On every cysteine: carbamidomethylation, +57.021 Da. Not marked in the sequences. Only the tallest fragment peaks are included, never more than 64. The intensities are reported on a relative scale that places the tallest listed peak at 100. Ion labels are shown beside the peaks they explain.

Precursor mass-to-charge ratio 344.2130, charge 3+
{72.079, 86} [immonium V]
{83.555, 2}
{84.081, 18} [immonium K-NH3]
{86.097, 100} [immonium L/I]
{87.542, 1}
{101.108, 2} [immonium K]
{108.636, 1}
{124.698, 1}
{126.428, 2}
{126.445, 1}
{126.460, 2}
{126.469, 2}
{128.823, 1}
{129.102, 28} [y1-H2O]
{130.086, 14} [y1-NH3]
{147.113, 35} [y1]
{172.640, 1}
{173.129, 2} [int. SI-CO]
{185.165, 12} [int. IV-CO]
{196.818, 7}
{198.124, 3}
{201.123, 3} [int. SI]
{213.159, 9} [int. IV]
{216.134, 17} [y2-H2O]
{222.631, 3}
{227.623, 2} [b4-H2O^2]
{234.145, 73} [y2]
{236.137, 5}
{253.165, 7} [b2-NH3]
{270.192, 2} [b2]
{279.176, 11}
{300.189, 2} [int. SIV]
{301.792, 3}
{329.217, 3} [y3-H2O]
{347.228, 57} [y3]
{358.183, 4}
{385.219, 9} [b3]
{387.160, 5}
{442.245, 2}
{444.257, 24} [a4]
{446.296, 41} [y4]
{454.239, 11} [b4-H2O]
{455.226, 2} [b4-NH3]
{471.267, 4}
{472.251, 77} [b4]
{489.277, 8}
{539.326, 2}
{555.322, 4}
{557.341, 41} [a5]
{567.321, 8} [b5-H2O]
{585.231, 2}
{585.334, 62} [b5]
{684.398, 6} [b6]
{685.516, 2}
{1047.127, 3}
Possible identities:
* IRDSIVLSK, probability 0.99
Formula: C45H83N13O14 | Calculated mass: 1029.6182 Da | Precursor mass error: -1.0 ppm | Explained intensity: 90% | Bonds covered: 7 of 8 | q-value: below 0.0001 | Source protein: Heme oxygenase-like protein (SMACR_02567, A0A8S8ZVN9) | Protein's organism: Sordaria macrospora | Measured neutral mass: 1029.617 Da

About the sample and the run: This sample is of Sordaria macrospora origin. Digestion protease: trypsin.